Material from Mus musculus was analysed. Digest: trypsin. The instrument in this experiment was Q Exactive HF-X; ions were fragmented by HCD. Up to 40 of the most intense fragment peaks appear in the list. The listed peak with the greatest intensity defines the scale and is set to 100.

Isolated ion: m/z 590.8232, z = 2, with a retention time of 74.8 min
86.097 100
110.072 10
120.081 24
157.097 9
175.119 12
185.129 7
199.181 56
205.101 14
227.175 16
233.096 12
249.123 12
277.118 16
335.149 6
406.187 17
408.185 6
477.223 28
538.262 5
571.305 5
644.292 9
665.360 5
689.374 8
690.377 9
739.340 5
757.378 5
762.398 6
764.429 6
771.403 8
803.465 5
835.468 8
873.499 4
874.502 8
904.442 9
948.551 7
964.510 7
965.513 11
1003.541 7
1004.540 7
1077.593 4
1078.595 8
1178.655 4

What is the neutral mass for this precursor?
In daltons, 1179.632, from (m/z − 1.00728) × 2.

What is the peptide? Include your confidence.
TMLAVVDYLR - 99%

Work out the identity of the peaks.
y1 (175.12); y5 (665.36); y6 (764.43); y7 (835.47); y8 (948.55); b2 (233.10); a2 (205.10); immonium L/I (86.10)
Further peaks fit a co-eluting peptide: LIEALSHEAIVLAACGR [z=3] - b2 (227.18); y3 (335.15); y4 (406.19); y5 (477.22); y7 (689.37); y9 (873.50); b9 (964.51); b10 (1077.59)